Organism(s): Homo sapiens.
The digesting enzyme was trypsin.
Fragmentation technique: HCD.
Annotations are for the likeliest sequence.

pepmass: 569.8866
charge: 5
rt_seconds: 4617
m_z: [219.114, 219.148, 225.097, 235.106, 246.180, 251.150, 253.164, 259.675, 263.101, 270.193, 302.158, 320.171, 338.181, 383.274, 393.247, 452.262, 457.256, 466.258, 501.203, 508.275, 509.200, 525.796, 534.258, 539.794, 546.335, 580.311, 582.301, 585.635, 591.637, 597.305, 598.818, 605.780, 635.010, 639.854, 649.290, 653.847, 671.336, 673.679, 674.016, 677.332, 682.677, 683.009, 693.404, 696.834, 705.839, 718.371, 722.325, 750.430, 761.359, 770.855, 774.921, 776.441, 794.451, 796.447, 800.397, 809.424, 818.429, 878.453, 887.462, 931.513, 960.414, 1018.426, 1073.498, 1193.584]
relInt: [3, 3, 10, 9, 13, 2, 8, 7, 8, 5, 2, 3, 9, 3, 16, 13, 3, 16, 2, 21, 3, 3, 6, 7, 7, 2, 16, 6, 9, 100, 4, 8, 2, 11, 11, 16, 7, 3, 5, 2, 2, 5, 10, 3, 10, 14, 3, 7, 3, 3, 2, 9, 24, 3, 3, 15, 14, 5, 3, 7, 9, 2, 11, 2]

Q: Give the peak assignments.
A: 225.097 is internal SH | 235.106 is internal FD-CO | 246.180 is y2+ | 251.150 is internal HL | 253.164 is b2-NH3+ | 263.101 is internal FD | 270.193 is b2+ | 320.171 is internal LSH-H2O | 338.181 is internal LSH | 383.274 is b3+ | 393.247 is y3+ | 457.256 is b7-H2O++ | 466.258 is b7++ | 501.203 is internal THFD | 508.275 is y4+ | 539.794 is b8++ | 546.335 is b4+ | 591.637 is b14+++ | 597.305 is b9++ | 605.780 is y9++ | 649.290 is y10++ | 653.847 is b10++ | 671.336 is y5+ | 682.677 is b16+++ | 683.009 is b16+++ iso1 | 693.404 is b5+ | 696.834 is y11-H2O++ | 705.839 is y11++ | 718.371 is b11++ | 761.359 is y12-H2O++ | 774.921 is b12++ | 776.441 is b6-H2O+ | 794.451 is b6+ | 809.424 is b13-H2O++ | 818.429 is b13++ | 878.453 is b14-NH3++ | 931.513 is b7+ | 960.414 is y7+ | 1073.498 is y8+ | 1193.584 is b9+

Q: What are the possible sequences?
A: LRLYFTHFDLELSHLC(+57.02)EYDFVK
How sure: confident, 99%